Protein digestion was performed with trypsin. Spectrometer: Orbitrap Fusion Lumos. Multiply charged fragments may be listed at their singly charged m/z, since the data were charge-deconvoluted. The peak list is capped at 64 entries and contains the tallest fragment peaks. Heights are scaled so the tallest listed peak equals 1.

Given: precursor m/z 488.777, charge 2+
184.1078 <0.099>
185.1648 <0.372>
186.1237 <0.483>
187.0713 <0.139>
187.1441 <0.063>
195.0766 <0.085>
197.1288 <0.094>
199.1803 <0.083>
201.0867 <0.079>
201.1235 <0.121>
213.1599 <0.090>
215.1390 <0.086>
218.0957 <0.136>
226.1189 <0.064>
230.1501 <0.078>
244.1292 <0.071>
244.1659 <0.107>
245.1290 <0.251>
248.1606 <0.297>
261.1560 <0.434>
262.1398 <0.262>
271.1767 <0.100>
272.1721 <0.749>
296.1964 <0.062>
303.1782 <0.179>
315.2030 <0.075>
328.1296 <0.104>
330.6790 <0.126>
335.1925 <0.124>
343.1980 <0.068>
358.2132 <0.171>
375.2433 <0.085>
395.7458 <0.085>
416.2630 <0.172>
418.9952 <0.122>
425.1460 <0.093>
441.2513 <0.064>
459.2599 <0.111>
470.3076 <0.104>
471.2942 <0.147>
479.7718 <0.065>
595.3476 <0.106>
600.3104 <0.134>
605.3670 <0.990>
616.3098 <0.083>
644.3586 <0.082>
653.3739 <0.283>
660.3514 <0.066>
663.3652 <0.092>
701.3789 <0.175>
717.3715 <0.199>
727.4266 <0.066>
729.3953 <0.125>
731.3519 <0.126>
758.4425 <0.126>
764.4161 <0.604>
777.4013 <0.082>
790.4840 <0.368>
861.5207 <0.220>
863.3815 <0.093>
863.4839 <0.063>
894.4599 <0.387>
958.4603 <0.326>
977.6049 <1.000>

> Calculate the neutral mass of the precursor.
From (m/z − 1.00728) × 2 we get 975.539 Da.

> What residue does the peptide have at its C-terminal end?
Lysine, i.e. K.

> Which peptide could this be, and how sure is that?
DAGKPFITK
Est. probability: 0.99

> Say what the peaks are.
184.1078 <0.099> [n/a]
185.1648 <0.372> [n/a]
186.1237 <0.483> [n/a]
187.0713 <0.139> [b2]
187.1441 <0.063> [n/a]
195.0766 <0.085> [n/a]
197.1288 <0.094> [n/a]
199.1803 <0.083> [n/a]
201.0867 <0.079> [n/a]
201.1235 <0.121> [n/a]
213.1599 <0.090> [n/a]
215.1390 <0.086> [n/a]
218.0957 <0.136> [n/a]
226.1189 <0.064> [b5-H2O++]
230.1501 <0.078> [y2-H2O]
244.1292 <0.071> [n/a]
244.1659 <0.107> [n/a]
245.1290 <0.251> [n/a]
248.1606 <0.297> [y2]
261.1560 <0.434> [n/a]
262.1398 <0.262> [n/a]
271.1767 <0.100> [n/a]
272.1721 <0.749> [n/a]
296.1964 <0.062> [n/a]
303.1782 <0.179> [n/a]
315.2030 <0.075> [n/a]
328.1296 <0.104> [n/a]
330.6790 <0.126> [n/a]
335.1925 <0.124> [n/a]
343.1980 <0.068> [n/a]
358.2132 <0.171> [int PFI]
375.2433 <0.085> [n/a]
395.7458 <0.085> [y7++]
416.2630 <0.172> [n/a]
418.9952 <0.122> [n/a]
425.1460 <0.093> [n/a]
441.2513 <0.064> [n/a]
459.2599 <0.111> [int PFIT]
470.3076 <0.104> [n/a]
471.2942 <0.147> [n/a]
479.7718 <0.065> [prec-H2O++]
595.3476 <0.106> [n/a]
600.3104 <0.134> [n/a]
605.3670 <0.990> [y5]
616.3098 <0.083> [b6]
644.3586 <0.082> [n/a]
653.3739 <0.283> [n/a]
660.3514 <0.066> [n/a]
663.3652 <0.092> [n/a]
701.3789 <0.175> [n/a]
717.3715 <0.199> [n/a]
727.4266 <0.066> [n/a]
729.3953 <0.125> [b7]
731.3519 <0.126> [n/a]
758.4425 <0.126> [n/a]
764.4161 <0.604> [n/a]
777.4013 <0.082> [n/a]
790.4840 <0.368> [y7]
861.5207 <0.220> [y8]
863.3815 <0.093> [n/a]
863.4839 <0.063> [n/a]
894.4599 <0.387> [n/a]
958.4603 <0.326> [n/a]
977.6049 <1.000> [n/a]

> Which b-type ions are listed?
b2, b6 and b7.

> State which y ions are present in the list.
y2, y5, y7 and y8.